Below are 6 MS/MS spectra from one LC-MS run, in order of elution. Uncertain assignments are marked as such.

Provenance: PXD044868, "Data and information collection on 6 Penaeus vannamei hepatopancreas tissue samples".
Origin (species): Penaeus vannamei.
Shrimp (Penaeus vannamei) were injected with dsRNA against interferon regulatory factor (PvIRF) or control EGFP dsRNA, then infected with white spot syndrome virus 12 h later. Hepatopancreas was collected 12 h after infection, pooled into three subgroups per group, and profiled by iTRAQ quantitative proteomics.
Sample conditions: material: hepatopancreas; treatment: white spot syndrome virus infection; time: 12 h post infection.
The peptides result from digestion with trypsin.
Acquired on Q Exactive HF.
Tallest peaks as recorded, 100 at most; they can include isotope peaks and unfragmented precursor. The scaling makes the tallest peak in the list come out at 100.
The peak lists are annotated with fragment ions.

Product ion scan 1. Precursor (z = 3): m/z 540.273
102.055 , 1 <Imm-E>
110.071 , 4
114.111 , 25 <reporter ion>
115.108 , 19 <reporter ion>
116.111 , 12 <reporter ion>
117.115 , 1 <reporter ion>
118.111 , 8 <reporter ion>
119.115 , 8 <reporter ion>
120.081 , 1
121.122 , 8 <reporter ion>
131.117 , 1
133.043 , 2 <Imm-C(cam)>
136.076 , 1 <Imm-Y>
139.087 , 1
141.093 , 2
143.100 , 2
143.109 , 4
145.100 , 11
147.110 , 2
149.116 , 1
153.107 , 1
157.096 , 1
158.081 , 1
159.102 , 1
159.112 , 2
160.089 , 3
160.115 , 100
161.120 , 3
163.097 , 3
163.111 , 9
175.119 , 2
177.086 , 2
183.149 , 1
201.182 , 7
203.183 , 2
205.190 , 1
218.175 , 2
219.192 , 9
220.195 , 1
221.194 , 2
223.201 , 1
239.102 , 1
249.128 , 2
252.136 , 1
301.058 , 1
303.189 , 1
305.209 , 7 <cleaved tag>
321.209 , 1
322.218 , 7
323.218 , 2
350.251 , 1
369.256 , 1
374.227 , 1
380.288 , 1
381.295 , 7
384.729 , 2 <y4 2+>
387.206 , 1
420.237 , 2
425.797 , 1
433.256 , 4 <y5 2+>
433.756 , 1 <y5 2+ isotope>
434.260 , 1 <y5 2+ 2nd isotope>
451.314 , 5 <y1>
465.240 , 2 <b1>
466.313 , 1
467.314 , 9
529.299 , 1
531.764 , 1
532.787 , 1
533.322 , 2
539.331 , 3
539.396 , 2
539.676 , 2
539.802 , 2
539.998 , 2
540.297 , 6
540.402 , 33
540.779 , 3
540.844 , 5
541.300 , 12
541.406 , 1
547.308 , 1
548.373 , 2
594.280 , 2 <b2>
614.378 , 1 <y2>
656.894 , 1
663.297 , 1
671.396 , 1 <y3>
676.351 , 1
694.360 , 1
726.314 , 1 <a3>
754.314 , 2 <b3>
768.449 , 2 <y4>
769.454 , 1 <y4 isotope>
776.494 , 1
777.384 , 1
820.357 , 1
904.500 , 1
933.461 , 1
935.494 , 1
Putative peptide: (+304.21)-C(+57.02)EC(+57.02)PPGYK(+304.21)
Conf.: good, 85%

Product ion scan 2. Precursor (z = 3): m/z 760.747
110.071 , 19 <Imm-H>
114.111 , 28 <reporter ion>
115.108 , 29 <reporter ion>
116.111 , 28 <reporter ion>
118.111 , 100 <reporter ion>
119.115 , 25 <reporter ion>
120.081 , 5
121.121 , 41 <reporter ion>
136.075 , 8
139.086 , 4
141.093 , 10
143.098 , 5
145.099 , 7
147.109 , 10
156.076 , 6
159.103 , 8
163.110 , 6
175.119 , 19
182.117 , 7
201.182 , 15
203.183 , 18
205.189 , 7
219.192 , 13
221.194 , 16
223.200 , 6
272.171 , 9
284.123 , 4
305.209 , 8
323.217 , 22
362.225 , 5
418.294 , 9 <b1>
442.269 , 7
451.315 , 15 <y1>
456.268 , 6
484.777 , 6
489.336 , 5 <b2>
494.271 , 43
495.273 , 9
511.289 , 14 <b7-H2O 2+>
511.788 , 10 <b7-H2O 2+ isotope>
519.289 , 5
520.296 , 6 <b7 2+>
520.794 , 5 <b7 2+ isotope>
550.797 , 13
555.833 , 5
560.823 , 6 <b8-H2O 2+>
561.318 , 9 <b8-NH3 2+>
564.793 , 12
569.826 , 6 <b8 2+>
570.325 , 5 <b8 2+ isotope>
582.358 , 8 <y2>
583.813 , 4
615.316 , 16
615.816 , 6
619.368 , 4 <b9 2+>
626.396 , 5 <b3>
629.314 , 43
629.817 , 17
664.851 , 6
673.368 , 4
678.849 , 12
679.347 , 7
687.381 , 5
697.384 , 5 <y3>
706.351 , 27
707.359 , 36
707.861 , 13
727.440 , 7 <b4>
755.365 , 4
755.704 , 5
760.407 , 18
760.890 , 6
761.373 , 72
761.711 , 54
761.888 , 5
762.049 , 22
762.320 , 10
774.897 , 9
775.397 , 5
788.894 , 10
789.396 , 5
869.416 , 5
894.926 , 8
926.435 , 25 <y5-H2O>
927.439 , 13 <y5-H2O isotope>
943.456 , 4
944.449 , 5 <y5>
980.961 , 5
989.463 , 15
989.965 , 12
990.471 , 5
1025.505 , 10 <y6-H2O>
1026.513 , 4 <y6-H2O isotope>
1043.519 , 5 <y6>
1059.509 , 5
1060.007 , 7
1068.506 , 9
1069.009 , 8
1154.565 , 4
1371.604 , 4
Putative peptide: (+304.21)-IAHTPNTVVVSC(+57.02)N(+0.98)MK(+304.21)
Conf.: firm, 99%

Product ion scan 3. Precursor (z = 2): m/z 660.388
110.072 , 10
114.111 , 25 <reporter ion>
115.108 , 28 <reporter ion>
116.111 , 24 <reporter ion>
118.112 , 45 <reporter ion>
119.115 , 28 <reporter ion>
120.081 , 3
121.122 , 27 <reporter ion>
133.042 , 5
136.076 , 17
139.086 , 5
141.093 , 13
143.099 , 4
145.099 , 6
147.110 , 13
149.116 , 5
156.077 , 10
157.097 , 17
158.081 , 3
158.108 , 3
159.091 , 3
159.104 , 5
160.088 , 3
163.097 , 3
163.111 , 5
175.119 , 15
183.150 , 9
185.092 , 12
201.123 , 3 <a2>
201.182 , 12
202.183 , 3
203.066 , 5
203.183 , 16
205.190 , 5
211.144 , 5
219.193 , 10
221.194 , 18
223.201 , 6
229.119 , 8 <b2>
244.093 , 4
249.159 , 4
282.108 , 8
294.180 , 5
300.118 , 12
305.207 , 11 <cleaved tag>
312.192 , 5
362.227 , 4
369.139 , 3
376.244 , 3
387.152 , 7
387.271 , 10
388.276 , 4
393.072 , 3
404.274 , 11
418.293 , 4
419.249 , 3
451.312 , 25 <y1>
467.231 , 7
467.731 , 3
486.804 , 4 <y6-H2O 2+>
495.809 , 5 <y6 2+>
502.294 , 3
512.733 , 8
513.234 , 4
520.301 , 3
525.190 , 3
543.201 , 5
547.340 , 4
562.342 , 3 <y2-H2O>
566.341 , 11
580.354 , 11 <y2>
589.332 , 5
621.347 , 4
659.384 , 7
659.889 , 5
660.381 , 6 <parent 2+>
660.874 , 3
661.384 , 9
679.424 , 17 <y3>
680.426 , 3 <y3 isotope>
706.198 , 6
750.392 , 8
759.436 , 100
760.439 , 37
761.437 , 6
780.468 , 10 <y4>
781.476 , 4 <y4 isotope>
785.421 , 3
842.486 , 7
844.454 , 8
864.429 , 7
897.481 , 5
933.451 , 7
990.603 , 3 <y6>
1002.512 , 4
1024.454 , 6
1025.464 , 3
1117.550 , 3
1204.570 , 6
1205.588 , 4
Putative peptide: IDTPLTVEK(+304.21)
Conf.: good, 90%

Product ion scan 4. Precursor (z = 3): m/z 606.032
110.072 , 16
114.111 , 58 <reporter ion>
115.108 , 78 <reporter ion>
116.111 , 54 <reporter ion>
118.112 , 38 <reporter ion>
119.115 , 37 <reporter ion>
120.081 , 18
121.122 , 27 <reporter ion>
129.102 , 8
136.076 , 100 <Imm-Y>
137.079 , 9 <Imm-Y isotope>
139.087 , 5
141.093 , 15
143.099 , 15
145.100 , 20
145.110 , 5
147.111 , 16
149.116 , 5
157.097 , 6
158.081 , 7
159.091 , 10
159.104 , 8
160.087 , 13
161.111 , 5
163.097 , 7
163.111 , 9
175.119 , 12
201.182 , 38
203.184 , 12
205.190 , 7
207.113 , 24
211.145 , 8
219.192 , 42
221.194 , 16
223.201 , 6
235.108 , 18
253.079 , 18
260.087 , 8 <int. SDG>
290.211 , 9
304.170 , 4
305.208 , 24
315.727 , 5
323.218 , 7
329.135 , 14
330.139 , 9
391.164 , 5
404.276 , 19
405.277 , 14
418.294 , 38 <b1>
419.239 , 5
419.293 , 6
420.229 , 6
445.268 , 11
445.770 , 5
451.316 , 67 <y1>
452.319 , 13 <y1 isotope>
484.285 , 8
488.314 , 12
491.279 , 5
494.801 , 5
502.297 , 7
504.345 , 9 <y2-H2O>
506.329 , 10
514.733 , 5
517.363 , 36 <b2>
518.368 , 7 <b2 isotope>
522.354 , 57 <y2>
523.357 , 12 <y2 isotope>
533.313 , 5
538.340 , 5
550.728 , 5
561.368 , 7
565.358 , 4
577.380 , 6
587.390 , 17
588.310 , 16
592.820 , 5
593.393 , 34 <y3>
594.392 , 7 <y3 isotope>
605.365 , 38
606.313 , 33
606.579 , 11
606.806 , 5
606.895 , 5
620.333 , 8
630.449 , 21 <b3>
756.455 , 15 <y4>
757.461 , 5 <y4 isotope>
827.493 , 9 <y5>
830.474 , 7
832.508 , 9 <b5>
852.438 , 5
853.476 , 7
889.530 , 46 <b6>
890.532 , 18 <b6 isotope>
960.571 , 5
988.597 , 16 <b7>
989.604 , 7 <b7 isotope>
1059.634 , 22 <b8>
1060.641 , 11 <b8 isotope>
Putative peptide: (+304.21)-LVLSDGVAYAAK(+304.21) picked at isotope +1
Conf.: firm, 99%

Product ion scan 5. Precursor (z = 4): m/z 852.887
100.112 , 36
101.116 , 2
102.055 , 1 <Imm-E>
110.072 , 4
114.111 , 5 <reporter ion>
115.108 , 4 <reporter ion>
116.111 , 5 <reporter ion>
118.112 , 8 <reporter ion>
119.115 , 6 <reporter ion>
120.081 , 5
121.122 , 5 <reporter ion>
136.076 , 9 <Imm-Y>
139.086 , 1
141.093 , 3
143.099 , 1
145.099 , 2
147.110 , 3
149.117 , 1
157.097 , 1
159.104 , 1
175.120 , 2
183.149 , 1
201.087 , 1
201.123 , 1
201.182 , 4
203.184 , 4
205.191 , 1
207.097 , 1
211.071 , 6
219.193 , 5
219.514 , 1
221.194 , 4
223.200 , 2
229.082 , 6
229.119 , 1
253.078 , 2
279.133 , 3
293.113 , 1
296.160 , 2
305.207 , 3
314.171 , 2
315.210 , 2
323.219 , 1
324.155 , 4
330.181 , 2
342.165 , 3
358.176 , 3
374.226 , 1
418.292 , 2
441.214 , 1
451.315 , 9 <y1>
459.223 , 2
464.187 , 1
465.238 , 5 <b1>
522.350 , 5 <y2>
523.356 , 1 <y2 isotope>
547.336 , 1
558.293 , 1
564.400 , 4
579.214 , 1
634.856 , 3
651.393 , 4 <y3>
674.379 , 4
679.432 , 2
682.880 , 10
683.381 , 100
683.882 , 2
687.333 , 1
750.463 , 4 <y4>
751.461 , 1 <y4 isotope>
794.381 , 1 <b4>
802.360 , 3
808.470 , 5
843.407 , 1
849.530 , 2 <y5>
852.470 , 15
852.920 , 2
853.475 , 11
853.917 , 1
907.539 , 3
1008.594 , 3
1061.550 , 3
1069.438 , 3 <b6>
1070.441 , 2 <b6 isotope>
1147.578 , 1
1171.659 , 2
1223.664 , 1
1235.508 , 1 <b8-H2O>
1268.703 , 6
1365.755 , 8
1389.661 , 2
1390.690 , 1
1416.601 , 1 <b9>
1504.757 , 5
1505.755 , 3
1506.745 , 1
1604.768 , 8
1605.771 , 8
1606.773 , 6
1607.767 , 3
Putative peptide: (+304.21)-C(+57.02)PTMC(+57.02)DPSYYEC(+57.02)SAN(+0.98)DVGFVVEAK(+304.21)
Conf.: fair, 65%
Close rivals: (+304.21)-C(+57.02)PTMC(+57.02)DPSYYEC(+57.02)SANDVGFVVEAK(+304.21) picked at isotope +1 (speculative, 25%)
The 1 Da shift has two readings: isotope or deamidation.

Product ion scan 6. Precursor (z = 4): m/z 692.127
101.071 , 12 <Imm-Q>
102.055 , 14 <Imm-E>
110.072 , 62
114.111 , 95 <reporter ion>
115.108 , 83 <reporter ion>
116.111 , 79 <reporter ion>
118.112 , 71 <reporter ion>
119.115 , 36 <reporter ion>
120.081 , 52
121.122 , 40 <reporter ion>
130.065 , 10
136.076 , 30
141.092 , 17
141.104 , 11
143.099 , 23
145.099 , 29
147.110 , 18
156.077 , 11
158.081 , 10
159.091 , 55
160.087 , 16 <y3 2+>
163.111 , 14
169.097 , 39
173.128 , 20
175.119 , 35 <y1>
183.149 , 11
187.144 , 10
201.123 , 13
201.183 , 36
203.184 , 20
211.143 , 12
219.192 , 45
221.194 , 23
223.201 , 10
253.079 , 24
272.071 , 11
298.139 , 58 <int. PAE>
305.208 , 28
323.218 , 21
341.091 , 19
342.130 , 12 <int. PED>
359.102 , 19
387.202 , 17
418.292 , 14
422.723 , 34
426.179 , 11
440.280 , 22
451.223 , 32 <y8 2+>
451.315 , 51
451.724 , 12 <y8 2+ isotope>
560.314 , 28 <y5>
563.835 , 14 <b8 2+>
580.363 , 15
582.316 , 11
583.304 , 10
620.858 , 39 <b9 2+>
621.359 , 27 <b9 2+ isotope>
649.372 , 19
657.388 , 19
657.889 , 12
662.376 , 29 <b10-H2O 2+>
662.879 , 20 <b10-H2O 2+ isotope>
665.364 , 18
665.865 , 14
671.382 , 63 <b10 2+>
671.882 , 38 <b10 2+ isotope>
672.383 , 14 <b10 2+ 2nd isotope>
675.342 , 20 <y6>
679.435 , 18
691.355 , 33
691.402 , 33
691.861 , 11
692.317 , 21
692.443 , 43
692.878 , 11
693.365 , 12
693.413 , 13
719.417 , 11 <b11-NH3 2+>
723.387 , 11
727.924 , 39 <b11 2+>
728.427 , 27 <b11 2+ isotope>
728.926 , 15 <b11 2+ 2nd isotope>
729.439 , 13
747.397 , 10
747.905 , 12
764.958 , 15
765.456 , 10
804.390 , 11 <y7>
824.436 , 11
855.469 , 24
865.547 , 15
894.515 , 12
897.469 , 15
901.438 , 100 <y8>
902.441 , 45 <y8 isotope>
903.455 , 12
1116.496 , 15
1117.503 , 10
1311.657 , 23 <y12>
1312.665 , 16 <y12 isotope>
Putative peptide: (+304.21)-PFPRPAGVNTLPAELPEDLQGSR
Conf.: firm, 99%